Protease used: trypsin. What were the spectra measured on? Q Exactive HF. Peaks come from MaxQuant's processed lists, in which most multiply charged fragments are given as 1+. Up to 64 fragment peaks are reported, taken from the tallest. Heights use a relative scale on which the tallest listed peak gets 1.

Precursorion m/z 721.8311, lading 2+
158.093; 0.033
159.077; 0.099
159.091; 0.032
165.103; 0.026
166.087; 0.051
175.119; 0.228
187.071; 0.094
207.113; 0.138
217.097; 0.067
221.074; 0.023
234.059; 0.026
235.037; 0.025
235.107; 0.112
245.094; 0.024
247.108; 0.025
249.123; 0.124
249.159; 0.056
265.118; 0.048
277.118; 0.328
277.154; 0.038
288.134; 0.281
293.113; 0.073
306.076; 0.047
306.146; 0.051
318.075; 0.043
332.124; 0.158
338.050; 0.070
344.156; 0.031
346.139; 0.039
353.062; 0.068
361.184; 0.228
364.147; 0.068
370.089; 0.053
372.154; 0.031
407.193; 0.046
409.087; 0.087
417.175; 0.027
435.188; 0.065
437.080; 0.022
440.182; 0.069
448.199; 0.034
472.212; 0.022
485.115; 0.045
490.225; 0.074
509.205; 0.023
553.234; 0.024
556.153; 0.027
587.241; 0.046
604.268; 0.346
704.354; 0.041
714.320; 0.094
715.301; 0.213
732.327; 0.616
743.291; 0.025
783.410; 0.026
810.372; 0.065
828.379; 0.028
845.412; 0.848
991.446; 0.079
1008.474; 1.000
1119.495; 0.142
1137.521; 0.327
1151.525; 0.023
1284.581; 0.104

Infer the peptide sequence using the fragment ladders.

The 2+ precursor at m/z 721.8311 corresponds to a neutral mass of 1441.648 Da.

Reading the y ions from the C-terminus, with water plus a proton (19.018) as the start:
y1 175.119: +156.101 = R
y(n) 361.184: +186.065 = perhaps W, or A + D, or E + G (order unknown)
y(n) 490.225: +129.041 = E
y(n) 604.268: +114.043 = N
y(n) 732.327: +128.059 = Q
y(n) 845.412: +113.085 = L/I
y(n) 1008.474: +163.062 = Y
y(n) 1137.521: +129.047 = E
y(n) 1284.581: +147.060 = F
From: last y ion; to: whole peptide (MH+); difference: 158.07 = perhaps A + S, or G + T (order unknown)

b series read N-terminus first; origin at a proton (1.007):
b2 159.077: +158.070 = perhaps A + S, or G + T (order unknown)
b3 306.146: +147.069 = F
b4 435.188: +129.042 = E

Result: {158.070}FEYLQNE{186.065}R, incomplete where a mass is shown. I and L are not distinguished.

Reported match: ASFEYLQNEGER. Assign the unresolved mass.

Gap 158.070 -> AS (158.069)
Gap 186.065 -> GE (186.064)
Total: 1441.647 Da calculated, 1441.648 Da from the precursor.

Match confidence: almost certain
Explained peaks:
m/z 158.093: y1-NH3
m/z 159.077: b2
m/z 175.119: y1
m/z 187.071: internal EG
m/z 207.113: internal SF-CO
m/z 217.097: internal SF-H2O
m/z 235.107: internal SF
m/z 249.123: internal FE-CO
m/z 249.159: internal YL-CO
m/z 265.118: internal EY-CO
m/z 277.118: internal FE
m/z 277.154: internal YL
m/z 288.134: b3-H2O
m/z 293.113: internal EY
m/z 306.146: b3
m/z 344.156: y3-NH3
m/z 361.184: y3
m/z 372.154: internal QNE
m/z 407.193: a4
m/z 417.175: b4-H2O
m/z 435.188: b4
m/z 440.182: internal FEY
m/z 472.212: y4-H2O
m/z 490.225: y4
m/z 587.241: y5-NH3
m/z 604.268: y5
m/z 714.320: y6-H2O
m/z 715.301: y6-NH3
m/z 732.327: y6
m/z 828.379: y7-NH3
m/z 845.412: y7
m/z 991.446: y8-NH3
m/z 1008.474: y8
m/z 1137.521: y9
m/z 1284.581: y10